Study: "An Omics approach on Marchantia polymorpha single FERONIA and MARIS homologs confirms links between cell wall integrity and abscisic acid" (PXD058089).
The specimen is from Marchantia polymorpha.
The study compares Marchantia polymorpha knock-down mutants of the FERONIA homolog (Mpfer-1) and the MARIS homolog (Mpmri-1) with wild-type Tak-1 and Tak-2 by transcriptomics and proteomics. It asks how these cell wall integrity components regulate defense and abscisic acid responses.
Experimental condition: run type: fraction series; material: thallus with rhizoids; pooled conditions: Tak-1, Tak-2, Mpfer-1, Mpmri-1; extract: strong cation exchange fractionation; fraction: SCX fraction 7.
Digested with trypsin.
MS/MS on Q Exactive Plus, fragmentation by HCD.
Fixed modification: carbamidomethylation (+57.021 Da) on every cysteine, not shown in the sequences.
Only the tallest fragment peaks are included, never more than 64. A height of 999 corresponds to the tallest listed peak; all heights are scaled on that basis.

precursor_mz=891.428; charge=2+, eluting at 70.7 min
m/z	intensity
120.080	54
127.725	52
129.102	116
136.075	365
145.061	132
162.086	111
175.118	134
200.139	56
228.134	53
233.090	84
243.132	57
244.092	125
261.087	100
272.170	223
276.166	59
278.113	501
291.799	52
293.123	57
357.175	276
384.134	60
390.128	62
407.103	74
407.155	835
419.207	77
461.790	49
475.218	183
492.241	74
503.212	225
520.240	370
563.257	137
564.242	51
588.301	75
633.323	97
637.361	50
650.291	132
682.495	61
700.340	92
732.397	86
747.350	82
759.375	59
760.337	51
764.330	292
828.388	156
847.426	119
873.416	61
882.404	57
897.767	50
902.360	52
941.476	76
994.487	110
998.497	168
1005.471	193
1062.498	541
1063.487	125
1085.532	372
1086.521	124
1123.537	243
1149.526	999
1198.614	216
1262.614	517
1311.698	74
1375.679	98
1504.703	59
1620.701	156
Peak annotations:
y1: 175.118
y2: 272.170
y3: 419.207
y5: 563.257
y6: 650.291
y7: 764.330
y9: 1005.471
y10: 1062.498
y11: 1149.526
y12: 1262.614
y13: 1375.679
b2: 278.113
b3: 407.155
b4: 520.240
b5: 633.323
y7-CH4SO: 700.340
y8-CH4SO: 828.388
y9-CH4SO: 941.476
y10-CH4SO: 998.497
y11-CH4SO: 1085.532
y12-CH4SO: 1198.614
y13-CH4SO: 1311.698
b2-NH3: 261.087
b3-NH3: 390.128
b4-NH3: 503.212
a4: 492.241
internal SG: 145.061
internal EL: 243.132
internal NE: 244.092
internal NEL: 357.175
imm(Y): 136.075
Rank 1: YNELLSGLQNSGSM[Oxidation]PR [99%]
Formula: C74H120N22O27S; Calculated monoisotopic mass: 1780.8414 Da; Matched intensity: 74%; Bond coverage: 12 of 15; Measured neutral mass: 1780.841 Da; Residues the ladder does not order: Y1-N2, L8-Q9, G12-S13